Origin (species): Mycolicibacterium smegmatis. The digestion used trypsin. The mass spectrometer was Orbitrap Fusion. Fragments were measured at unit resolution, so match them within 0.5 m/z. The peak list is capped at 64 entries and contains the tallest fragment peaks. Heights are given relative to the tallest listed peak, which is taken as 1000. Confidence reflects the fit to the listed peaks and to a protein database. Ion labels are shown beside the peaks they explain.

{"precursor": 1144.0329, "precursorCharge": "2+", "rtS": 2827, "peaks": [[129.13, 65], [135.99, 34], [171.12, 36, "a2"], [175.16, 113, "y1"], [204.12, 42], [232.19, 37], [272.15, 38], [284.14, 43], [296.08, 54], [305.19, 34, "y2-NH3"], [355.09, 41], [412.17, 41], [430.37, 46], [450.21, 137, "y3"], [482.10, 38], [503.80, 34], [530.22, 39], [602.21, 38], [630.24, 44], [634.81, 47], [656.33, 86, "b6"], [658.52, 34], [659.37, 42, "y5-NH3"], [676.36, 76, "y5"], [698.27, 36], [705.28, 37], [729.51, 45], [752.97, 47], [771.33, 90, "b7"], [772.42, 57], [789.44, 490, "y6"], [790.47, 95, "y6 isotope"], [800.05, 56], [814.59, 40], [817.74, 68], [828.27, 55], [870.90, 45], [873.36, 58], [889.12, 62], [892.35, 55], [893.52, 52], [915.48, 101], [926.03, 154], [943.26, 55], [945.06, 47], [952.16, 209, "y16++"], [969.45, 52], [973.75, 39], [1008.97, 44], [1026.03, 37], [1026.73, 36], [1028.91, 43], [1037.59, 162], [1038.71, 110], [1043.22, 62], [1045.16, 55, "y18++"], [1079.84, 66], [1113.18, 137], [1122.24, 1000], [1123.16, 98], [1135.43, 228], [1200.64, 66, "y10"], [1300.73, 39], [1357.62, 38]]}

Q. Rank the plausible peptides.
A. {"TPADRDDTSQPQADIPEQFR": 0.99}

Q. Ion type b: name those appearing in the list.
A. b6 and b7.

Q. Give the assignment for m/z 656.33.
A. m/z 656.33 is identified as b6, representing the first 6 residues (TPADRD), charge 1+.

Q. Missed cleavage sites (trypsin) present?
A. Missed cleavage count: 1; located after R5.